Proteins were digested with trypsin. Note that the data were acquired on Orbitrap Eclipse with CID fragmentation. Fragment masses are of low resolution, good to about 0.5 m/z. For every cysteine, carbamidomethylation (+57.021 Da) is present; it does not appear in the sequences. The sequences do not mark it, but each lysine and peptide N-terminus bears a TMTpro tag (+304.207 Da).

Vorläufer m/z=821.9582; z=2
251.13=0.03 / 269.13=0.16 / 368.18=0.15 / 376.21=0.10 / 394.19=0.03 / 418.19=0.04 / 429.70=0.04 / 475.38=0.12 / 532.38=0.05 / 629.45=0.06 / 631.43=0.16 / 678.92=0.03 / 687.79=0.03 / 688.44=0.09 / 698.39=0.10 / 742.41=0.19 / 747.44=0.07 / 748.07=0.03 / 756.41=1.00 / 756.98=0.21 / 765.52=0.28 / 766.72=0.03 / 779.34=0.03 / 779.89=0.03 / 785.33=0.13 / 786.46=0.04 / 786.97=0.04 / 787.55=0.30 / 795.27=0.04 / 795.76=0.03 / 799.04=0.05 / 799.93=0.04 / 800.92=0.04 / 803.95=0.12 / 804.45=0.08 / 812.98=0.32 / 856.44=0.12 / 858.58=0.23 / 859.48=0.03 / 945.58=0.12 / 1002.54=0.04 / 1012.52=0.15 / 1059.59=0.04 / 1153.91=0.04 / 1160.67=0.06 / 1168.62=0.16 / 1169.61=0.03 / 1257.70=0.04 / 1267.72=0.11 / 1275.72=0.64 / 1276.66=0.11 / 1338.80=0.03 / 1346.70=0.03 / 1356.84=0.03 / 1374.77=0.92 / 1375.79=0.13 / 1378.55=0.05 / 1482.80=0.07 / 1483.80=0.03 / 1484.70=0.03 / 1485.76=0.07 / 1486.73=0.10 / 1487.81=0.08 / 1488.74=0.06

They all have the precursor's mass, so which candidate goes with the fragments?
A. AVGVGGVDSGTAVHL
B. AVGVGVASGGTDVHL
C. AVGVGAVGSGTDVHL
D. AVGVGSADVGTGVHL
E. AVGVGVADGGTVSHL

AVGVGVASGGTDVHL, candidate B. b and y ions with a match: 14 for A, 22 for B, 18 for C, 13 for D and 15 for E.

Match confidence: almost certain
Interpreted peaks:
756.41	b14++
1374.77	b13
1275.72	b12
812.98	parent-H2O++
787.55	b6
858.58	b7
631.43	b4
1168.62	y13
269.13	y2
368.18	y3
1012.52	y11
1375.79	b13 isotope
785.33	y8
945.58	b8
475.38	b2
856.44	y9
1267.72	y14
1276.66	b12 isotope
376.21	b1
698.39	y7
688.44	b5
1160.67	b11
532.38	b3
1257.70	b12-H2O
1002.54	b9
1059.59	b10
786.46	y8 isotope
1169.61	y13 isotope
1346.70	a13
251.13	y2-H2O
1356.84	b13-H2O
859.48	b7 isotope